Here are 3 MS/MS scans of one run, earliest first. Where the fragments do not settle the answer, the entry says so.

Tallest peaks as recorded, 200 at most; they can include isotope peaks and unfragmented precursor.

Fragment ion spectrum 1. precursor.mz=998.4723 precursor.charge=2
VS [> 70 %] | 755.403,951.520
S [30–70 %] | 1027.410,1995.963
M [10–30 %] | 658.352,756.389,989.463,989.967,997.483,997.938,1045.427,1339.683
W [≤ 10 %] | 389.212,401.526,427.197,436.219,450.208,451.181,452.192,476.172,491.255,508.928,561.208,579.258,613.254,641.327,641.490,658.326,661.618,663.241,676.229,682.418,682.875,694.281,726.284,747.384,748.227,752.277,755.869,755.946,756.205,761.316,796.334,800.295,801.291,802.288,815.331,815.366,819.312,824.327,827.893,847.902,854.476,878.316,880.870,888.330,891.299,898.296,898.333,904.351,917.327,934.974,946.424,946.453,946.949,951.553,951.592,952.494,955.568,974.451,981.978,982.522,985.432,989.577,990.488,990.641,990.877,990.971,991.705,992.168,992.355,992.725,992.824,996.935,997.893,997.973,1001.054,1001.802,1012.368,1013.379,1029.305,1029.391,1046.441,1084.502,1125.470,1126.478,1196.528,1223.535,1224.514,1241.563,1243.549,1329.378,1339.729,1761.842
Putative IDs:
1. [Carbamidomethyl]-QATQGDC[Carbamidomethyl]NIPVPPATDVR	tentative
Precursor neutral mass: 1994.930 Da
Peak annotations:
* 755.40 = y7
* 951.52 = y9
* 1995.96 = precursor
* 1027.41 = b9-H2O
* 989.97 = precursor-NH3 2+
* 1045.43 = b9
* 658.35 = y6
* 989.46 = precursor-H2O 2+
* 641.33 = y6-NH3
* 1223.54 = b11-H2O
* 800.30 = b7-H2O
* 1125.47 = b10-NH3
* 801.29 = b7-H2O iso1
* 1224.51 = b11-NH3
* 389.21 = y3
* 1126.48 = b10-NH3 iso1
* 1241.56 = b11
* 854.48 = y8
* 755.87 = y14 2+

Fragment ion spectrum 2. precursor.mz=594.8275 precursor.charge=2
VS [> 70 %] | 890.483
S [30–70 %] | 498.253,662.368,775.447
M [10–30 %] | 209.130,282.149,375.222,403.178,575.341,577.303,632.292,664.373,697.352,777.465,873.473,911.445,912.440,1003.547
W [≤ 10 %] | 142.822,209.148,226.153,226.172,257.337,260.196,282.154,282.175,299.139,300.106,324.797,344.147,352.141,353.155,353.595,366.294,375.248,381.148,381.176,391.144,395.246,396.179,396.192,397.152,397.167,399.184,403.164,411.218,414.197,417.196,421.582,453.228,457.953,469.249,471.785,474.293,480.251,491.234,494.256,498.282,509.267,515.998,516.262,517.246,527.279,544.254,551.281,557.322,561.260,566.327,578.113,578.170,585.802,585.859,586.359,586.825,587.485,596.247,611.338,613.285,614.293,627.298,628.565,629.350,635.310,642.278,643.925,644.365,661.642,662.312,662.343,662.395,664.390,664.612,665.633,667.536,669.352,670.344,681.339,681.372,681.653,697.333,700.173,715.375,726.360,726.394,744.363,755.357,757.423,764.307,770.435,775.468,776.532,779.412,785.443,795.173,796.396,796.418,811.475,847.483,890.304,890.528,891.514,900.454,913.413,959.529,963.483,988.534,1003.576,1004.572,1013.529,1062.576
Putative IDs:
1. [Carbamidomethyl]-QIDLSTVDLK	leaning
Precursor neutral mass: 1187.640 Da
Peak annotations:
* 890.48 = y8
* 662.37 = y6
* 775.45 = y7
* 375.22 = y3
* 912.44 = b8-NH3
* 282.15 = b2-NH3
* 697.35 = b6-H2O
* 911.45 = b8-H2O
* 575.34 = y5
* 403.18 = internal STVD
* 644.37 = y6-H2O
* 396.19 = b3-H2O
* 474.29 = y4
* 414.20 = b3
* 397.17 = b3-NH3
* 527.28 = b4
* 796.42 = b7-H2O
* 1004.57 = y9 iso1
* 260.20 = y2
* 509.27 = b4-H2O
* 417.20 = internal DLST
* 1003.58 = y9
* 715.38 = b6
* 557.32 = y5-H2O

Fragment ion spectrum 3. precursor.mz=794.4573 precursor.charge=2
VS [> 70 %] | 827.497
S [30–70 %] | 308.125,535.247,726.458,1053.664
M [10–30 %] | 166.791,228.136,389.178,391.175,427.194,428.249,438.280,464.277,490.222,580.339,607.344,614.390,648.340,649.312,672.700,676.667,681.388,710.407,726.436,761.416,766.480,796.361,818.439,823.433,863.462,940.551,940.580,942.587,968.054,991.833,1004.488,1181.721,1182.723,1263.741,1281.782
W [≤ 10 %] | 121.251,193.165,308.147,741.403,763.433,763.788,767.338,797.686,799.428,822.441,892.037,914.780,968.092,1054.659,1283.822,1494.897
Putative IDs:
1. [Carbamidomethyl]-YSVQLLTPANLLAK	tentative
Precursor neutral mass: 1586.900 Da
Peak annotations:
* 827.50 = y8
* 1053.66 = y10
* 308.13 = b2
* 535.25 = b4
* 726.46 = y7
* 389.18 = b3-H2O
* 940.58 = y9
* 428.25 = internal SVQL
* 1181.72 = y11
* 761.42 = b6
* 648.34 = b5
* 1182.72 = y11 iso1
* 1054.66 = y10 iso1

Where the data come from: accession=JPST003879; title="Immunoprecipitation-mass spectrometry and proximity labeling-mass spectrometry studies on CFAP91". The sample material stems from Mus musculus. The study asks which proteins interact with or lie close to the radial spoke 3 protein CFAP91 in mouse testis and sperm. Testis lysates from wild-type mice and from Cfap91 knockout mice rescued with a CFAP91-BioID2-3xFLAG transgene were immunoprecipitated with anti-FLAG. Sperm from the same genotypes were biotin-labelled and streptavidin pull-downs were analysed by LC-MS/MS. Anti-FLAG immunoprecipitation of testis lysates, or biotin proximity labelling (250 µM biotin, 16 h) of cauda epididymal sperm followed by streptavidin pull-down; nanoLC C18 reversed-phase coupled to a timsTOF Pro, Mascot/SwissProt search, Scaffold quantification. Sample details: method: nanoLC-MS/MS, timsTOF Pro. The sample was digested using trypsin.